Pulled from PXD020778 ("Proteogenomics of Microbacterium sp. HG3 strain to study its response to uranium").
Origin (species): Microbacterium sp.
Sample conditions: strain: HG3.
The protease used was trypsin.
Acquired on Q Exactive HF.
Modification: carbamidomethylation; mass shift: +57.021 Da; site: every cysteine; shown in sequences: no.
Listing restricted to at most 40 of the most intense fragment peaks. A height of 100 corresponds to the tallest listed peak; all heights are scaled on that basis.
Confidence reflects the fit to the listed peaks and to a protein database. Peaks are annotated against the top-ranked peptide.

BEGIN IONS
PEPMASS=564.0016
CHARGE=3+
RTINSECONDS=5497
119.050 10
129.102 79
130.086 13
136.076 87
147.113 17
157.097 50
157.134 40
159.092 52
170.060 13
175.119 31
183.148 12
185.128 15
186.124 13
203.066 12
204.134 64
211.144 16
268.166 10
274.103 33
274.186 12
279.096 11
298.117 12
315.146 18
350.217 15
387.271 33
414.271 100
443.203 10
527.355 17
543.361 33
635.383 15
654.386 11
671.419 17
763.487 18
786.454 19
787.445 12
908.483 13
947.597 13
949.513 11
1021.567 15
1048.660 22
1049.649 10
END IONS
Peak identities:
147.113,y1
204.134,y2
414.271,y4
527.355,y5
763.487,y7
947.597,y9
1048.660,y10
157.097,b2
130.086,y1-NH3
186.124,y2-H2O
787.445,y16-NH3++
129.102,a2
157.134,internal AL-CO
183.148,internal IP-CO
185.128,internal AL
203.066,internal SD
211.144,internal IP
268.166,internal PIG
274.103,internal SDA
350.217,internal LHV
Best candidate: VGVSDALTALHVIPIGK
Conf.: 99%
Mods: none; Elemental formula: C77H132N20O22; Precursor mass error: +0.3 ppm; Intensity explained: 57%; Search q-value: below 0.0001; Precursor neutral mass: 1688.983 Da; Stretches of unproven order: V1-G2, V3-L7, A9-L10, H11-V12, P14-I15